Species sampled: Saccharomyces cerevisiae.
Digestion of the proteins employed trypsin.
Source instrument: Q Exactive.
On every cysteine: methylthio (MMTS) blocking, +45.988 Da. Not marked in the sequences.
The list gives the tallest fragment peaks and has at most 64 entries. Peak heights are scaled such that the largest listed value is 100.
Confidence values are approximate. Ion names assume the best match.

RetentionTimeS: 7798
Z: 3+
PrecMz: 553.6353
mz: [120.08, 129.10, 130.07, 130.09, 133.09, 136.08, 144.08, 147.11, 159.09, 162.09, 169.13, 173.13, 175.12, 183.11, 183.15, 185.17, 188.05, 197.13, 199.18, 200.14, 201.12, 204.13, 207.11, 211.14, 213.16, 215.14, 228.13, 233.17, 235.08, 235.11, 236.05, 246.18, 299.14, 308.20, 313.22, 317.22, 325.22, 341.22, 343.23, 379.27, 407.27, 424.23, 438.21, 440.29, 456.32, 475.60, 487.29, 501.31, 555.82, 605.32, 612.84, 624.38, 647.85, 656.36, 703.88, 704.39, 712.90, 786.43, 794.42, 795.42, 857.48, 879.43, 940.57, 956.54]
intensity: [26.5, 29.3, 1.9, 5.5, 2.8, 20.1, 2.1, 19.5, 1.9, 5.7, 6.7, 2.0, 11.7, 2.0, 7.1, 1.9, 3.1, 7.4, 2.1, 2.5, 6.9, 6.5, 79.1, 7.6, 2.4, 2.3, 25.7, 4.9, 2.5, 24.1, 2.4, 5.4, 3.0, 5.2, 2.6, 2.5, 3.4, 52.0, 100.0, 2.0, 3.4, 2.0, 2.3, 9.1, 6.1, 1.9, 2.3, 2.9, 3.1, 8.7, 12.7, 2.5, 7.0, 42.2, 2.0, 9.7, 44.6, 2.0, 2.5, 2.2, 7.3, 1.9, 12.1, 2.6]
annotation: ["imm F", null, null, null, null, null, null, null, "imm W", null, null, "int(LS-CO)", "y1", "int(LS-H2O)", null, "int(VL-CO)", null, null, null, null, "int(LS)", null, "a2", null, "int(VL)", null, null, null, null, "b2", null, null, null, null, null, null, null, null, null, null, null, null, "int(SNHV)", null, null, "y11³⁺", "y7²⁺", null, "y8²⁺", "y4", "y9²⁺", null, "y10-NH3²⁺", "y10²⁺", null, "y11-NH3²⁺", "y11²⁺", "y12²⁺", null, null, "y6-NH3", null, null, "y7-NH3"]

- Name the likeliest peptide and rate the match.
  SFLSNHVLRPFWR, almost certain, 99%